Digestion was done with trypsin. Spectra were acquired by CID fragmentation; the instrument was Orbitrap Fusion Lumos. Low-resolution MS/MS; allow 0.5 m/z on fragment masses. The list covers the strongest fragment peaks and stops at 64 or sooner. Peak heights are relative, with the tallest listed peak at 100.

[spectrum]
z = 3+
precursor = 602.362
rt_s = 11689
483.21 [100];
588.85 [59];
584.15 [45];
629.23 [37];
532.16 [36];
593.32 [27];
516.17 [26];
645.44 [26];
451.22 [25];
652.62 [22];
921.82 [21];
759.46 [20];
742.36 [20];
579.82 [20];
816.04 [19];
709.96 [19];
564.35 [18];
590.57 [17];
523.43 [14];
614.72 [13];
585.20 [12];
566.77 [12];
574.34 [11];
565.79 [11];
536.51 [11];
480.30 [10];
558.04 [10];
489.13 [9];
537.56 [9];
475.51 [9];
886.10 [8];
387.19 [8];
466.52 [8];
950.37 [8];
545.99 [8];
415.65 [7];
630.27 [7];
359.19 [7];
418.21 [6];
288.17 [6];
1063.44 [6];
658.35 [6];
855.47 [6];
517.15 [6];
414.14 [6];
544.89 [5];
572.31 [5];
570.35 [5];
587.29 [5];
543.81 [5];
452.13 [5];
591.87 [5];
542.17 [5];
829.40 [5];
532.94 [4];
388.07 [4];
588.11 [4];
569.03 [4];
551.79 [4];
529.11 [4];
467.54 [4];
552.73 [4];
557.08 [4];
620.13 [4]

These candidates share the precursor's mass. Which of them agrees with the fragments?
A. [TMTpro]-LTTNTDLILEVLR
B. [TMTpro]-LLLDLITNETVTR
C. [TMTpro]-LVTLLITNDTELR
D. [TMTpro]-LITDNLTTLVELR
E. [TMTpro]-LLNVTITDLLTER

Result: A, [TMTpro]-LTTNTDLILEVLR. Tally of matched b and y ions: 12 for A, 4 for B, 4 for C, 5 for D and 3 for E.

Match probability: 0.99
What each peak is:
y(2)+ 288.17
y(3)+ 387.19
y(4)+ 516.17
y(5)+ 629.23
y(6)+ 742.36
y(7)+ 855.47
y(9)++ 536.51
y(10)++ 593.32
b(1)+ 418.21
b(6)+ 950.37
b(6)++ 475.51
b(7)+ 1063.44
b(7)++ 532.16
b(8)++ 588.85
b(9)++ 645.44
b(10)++ 709.96
b(11)++ 759.46
b(12)++ 816.04
y(10)-H2O++ 584.15
b(7)-H2O++ 523.43
b(8)-H2O++ 579.82
y(4)+ M+1 517.15
y(5)+ M+1 630.27